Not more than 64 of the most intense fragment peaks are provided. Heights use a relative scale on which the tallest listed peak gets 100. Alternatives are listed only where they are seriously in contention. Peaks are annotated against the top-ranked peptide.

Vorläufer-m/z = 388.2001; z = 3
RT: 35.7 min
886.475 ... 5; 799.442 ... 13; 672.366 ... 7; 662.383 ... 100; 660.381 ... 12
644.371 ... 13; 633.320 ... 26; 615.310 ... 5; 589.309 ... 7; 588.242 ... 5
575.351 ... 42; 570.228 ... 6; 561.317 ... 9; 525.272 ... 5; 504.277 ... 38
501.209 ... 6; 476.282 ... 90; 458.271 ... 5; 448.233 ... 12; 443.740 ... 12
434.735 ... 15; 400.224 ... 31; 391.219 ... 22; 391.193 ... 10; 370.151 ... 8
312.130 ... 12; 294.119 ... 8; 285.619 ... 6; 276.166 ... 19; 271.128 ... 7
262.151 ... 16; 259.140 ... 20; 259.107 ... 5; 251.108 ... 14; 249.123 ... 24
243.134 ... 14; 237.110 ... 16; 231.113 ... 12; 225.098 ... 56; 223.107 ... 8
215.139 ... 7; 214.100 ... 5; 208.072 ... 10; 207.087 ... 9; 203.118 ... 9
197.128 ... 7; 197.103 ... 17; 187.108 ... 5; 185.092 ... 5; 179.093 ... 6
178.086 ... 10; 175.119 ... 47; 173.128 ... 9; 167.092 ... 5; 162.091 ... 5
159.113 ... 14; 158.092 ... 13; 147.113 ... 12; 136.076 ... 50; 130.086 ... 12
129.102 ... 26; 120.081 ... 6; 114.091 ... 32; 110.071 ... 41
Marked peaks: 175.12 [y1], 276.17 [y2], 476.28 [y4], 575.35 [y5], 662.38 [y6], 799.44 [y7], 400.22 [y7++], 886.48 [y8], 443.74 [y8++], 525.27 [y9++], 501.21 [b4], 251.11 [b4++], 588.24 [b5], 158.09 [y1-NH3], 259.14 [y2-NH3], 458.27 [y4-H2O], 644.37 [y6-H2O], 391.22 [y7-H2O++], 434.74 [y8-H2O++], 259.11 [b2-H2O], 570.23 [b5-H2O], 285.62 [b5-H2O++], 249.12 [a2], 159.11 [int(SV-CO)], 187.11 [int(SV)], 197.10 [int(SH-CO)], 197.13 [int(LT-H2O)], 207.09 [int(SH-H2O)], 215.14 [int(LT)], 225.10 [int(SH)], 294.12 [int(SHS-H2O)], 312.13 [int(SHS)], 110.07 [imm. H], 136.08 [imm. Y]
Likeliest peptide: (+42.01)-AYSHSVSLTR
Confidence in the match: 99%
Mods: acetylation on the N-terminus
Chemical formula: C50H79N15O17
Precursor mass error: +0.5 ppm
Explained intensity: 67%
Protein: IgGFc-binding protein (FCGBP, Q9Y6R7)
Stretches of unproven order: S7-L8

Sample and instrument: The sample was obtained from Homo sapiens. Enzymatic digestion was performed using trypsin. Ions fragmented via HCD.